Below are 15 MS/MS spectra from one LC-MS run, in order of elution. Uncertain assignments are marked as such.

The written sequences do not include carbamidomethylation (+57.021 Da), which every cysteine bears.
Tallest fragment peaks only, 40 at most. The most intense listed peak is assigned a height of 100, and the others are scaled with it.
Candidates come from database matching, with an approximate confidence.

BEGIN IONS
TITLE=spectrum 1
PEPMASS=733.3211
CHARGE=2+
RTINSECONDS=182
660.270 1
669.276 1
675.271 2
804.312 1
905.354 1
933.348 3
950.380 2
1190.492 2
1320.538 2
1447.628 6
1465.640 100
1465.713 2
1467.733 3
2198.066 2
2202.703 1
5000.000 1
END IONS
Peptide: RGCWDEEKEEK
How sure: good
Ion assignments: {"b10++": 660.270, "b5": 675.271, "b6": 804.312, "a7": 905.354, "b7": 933.348, "b9": 1190.492, "p": 1465.640}

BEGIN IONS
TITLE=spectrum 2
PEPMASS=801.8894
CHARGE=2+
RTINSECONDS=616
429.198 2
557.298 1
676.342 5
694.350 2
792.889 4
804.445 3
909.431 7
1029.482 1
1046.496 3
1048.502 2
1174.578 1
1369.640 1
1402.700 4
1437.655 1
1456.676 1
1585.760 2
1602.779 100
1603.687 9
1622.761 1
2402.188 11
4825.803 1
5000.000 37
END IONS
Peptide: AEVEKHPSQTDFSK
How sure: good
Ion assignments: {"b4": 429.198, "b5": 557.298, "b6-H2O": 676.342, "b6": 694.350, "p-H2O++": 792.889, "y8": 909.431, "y9-NH3": 1029.482, "y9": 1046.496, "y10": 1174.578, "b12": 1369.640, "y12": 1402.700, "b13": 1456.676, "p": 1602.779}

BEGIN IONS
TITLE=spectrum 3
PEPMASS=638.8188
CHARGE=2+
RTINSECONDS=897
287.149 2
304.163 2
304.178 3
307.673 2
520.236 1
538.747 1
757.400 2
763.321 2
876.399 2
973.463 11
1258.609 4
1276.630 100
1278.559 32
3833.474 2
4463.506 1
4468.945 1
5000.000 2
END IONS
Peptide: FRPLNESEER
How sure: good
Ion assignments: {"b2-NH3": 287.149, "y2": 304.163, "b2": 304.178, "y4": 520.236, "b6": 757.400, "y6": 763.321, "y7": 876.399, "b8": 973.463, "p": 1276.630}

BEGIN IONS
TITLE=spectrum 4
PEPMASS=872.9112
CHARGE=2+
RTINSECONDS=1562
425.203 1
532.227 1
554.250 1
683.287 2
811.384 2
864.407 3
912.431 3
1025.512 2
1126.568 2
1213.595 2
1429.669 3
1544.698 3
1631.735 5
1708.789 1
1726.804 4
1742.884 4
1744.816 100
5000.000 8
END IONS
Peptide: LSDSESTLTKEEYDK
How sure: firm
Ion assignments: {"y3": 425.203, "b5": 532.227, "y4": 554.250, "y5": 683.287, "y6": 811.384, "p-NH3++": 864.407, "y7": 912.431, "y8": 1025.512, "y9": 1126.568, "y10": 1213.595, "y12": 1429.669, "y13": 1544.698, "y14": 1631.735, "p": 1744.816}

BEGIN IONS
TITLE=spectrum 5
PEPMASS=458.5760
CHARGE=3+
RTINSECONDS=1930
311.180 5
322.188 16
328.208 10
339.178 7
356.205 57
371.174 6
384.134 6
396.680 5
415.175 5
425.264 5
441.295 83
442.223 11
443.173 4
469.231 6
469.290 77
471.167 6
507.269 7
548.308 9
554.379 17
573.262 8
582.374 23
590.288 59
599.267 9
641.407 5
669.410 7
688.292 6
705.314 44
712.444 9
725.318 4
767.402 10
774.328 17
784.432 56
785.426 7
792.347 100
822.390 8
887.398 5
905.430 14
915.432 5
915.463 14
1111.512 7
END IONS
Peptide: RAQILSDMHFR
How sure: firm
Ion assignments: {"y2": 322.188, "a3": 328.208, "b3-NH3": 339.178, "b3": 356.205, "int(DMH)": 384.134, "y6++": 396.680, "a4": 441.295, "y3-NH3": 442.223, "b4": 469.290, "int(SDMH)": 471.167, "a5": 554.379, "y4-NH3": 573.262, "b5": 582.374, "y4": 590.288, "a6": 641.407, "b6": 669.410, "y5-NH3": 688.292, "y5": 705.314, "b7-NH3": 767.402, "y6-H2O": 774.328, "b7": 784.432, "y6": 792.347, "y7": 905.430, "b8": 915.463}

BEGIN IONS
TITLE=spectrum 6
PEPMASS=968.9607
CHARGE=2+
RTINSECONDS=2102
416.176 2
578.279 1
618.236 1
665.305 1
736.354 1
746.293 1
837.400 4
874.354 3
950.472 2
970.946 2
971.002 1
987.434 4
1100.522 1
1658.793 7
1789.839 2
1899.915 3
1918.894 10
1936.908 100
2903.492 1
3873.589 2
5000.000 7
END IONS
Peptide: FMHSDQQLLTASGDSTAK
How sure: tentative
Other candidates: FMHSDQQILTASGDSTAK, tentative
Ion assignments (best match): {"b3": 416.176, "y6": 578.279, "b5": 618.236, "y7": 665.305, "y8": 736.354, "b6": 746.293, "y9": 837.400, "b7": 874.354, "y10": 950.472, "b8": 987.434, "b9": 1100.522, "y16": 1658.793, "y17": 1789.839, "p": 1936.908}

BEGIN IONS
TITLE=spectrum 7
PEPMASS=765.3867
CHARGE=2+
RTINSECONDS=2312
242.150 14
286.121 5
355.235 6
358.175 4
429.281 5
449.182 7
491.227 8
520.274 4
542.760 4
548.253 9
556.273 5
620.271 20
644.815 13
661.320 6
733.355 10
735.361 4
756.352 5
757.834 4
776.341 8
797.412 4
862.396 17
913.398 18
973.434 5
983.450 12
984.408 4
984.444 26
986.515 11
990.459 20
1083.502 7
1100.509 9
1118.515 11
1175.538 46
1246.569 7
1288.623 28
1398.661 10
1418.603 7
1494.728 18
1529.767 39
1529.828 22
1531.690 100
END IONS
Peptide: LQLGQQEIECSPK
How sure: fair
Other candidates: LQIGQQEIECSPK, speculative
Ion assignments (best match): {"b2": 242.150, "b3": 355.235, "y6-H2O++": 358.175, "y4": 491.227, "y5": 620.271, "y11++": 644.815, "y6": 733.355, "b7": 797.412, "y7": 862.396, "y8-NH3": 973.434, "y8": 990.459, "y9-H2O": 1100.509, "y9": 1118.515, "y10": 1175.538, "y11": 1288.623, "y12-H2O": 1398.661, "p": 1529.767}

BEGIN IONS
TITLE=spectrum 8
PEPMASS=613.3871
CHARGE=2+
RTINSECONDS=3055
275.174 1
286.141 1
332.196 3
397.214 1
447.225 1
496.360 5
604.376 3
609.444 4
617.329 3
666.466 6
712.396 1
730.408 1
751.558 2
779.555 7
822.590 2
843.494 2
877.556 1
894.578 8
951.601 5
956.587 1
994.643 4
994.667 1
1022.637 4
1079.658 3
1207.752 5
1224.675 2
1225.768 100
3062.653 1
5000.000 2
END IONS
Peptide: RILILGLDGAGK
How sure: firm
Ion assignments: {"y3": 275.174, "int(GLD)": 286.141, "y4": 332.196, "y5": 447.225, "b4": 496.360, "p-H2O++": 604.376, "b5": 609.444, "y7": 617.329, "b6": 666.466, "y8-H2O": 712.396, "y8": 730.408, "a7": 751.558, "b7": 779.555, "y9": 843.494, "b8-NH3": 877.556, "b8": 894.578, "b9": 951.601, "y10": 956.587, "a10": 994.643, "b10": 1022.637, "b11": 1079.658, "p": 1225.768}

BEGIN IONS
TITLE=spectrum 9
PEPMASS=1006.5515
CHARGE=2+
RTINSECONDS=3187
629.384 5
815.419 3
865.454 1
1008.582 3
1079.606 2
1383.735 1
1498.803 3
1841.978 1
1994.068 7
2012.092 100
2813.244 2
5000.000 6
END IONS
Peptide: VALVMFNSAAHNKPMLIR
How sure: good
Ion assignments: {"y5": 629.384, "y14++": 815.419, "y8": 1008.582, "y9": 1079.606, "b13": 1383.735, "y13": 1498.803, "y16": 1841.978, "p": 2012.092}

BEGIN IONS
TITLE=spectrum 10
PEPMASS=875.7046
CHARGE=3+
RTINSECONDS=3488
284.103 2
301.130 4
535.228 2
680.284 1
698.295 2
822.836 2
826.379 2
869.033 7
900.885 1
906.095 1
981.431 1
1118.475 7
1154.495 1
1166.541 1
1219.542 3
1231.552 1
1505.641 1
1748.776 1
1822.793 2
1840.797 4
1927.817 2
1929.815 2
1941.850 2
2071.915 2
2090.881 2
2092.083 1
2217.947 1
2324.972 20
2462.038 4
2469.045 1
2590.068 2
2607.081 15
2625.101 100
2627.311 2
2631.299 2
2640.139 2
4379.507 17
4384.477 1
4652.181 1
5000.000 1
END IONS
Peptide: YHSFYPWHTGNDYMYLCNEK
How sure: good
Ion assignments: {"b2": 301.130, "b4": 535.228, "b5-H2O": 680.284, "b5": 698.295, "y13++": 822.836, "y6": 826.379, "b7": 981.431, "b8": 1118.475, "y18-NH3++": 1154.495, "b9": 1219.542, "b12": 1505.641, "y15": 1927.817, "y16": 2090.881, "y18": 2324.972, "y19": 2462.038, "p": 2625.101}

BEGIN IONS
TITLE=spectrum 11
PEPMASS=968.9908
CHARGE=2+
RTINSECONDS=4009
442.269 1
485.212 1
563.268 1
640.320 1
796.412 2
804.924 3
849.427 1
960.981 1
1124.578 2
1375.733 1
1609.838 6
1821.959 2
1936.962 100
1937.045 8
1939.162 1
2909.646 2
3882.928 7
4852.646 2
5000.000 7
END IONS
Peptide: DNVPHHLFSYINPLDR
How sure: good
Ion assignments: {"b5": 563.268, "y13-NH3++": 796.412, "y13++": 804.924, "y9": 1124.578, "y15": 1821.959, "p": 1936.962}

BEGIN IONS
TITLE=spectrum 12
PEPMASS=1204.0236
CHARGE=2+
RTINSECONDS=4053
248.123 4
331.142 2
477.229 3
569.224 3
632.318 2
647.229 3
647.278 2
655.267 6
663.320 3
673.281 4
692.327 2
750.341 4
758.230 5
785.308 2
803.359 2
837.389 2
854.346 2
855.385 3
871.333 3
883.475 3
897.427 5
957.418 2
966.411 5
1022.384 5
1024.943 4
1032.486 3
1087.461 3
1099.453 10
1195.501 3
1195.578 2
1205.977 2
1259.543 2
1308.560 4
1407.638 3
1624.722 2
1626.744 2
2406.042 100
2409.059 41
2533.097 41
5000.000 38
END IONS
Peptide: FSQEYESIDPGEQFSWENSK
How sure: good
Ion assignments: {"y4": 477.229, "b5": 655.267, "y5": 663.320, "y6": 750.341, "y14-H2O++": 803.359, "b7": 871.333, "y7": 897.427, "b8-H2O": 966.411, "b9": 1099.453, "p-NH3++": 1195.501, "y11": 1308.560}

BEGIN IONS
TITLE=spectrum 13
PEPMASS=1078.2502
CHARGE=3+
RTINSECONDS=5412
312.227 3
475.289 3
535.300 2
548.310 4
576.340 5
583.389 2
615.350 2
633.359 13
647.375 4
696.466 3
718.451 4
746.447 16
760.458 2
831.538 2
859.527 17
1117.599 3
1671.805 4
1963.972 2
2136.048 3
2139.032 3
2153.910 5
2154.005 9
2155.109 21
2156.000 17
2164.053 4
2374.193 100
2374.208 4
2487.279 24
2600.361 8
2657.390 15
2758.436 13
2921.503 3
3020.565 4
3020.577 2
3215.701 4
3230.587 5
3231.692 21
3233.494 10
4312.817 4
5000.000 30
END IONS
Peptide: IVVYTGIIPIAKNEAGLATVLGHEMAHATSR
How sure: good
Ion assignments: {"b3": 312.227, "b4": 475.289, "b5": 576.340, "b6-H2O": 615.350, "b6": 633.359, "b7": 746.447, "b8": 859.527, "y21": 2164.053, "y23": 2374.208, "y24": 2487.279, "y25": 2600.361, "y26": 2657.390, "y27": 2758.436, "y28": 2921.503, "y29": 3020.577}

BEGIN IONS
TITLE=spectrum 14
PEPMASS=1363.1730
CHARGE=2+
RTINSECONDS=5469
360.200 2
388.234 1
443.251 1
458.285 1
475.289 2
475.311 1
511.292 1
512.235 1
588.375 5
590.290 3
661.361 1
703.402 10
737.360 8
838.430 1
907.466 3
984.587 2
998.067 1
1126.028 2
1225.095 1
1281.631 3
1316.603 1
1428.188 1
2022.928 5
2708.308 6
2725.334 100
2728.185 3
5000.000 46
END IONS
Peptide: FITILDPAIDSEEPNYAVFTEGQR
How sure: good
Ion assignments: {"y3": 360.200, "int(TILD)": 443.251, "b4": 475.289, "b5": 588.375, "y5": 590.290, "b6": 703.402, "y6": 737.360, "y8": 907.466, "b9": 984.587, "y20++": 1126.028, "y11": 1281.631, "y18": 2022.928, "p": 2725.334}

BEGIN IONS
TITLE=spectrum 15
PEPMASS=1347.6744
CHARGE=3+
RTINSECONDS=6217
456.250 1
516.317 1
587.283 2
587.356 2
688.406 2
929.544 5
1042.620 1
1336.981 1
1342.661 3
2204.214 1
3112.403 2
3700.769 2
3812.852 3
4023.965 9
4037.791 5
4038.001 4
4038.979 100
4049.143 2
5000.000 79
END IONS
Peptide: DILKMSNDEIADTFDEWNKGTLDSFLIQITADILR
How sure: tentative
Ion assignments: {"y4": 516.317, "y5": 587.356, "y6": 688.406, "y8": 929.544, "y9": 1042.620, "y19": 2204.214, "y33": 3812.852}

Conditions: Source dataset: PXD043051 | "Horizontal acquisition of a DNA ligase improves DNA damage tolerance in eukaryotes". Sample origin: Adineta vaga. The sample: material: whole animal soluble protein extract. Proteins were proteolysed with trypsin. Mass spectrometer used: timsTOF Pro.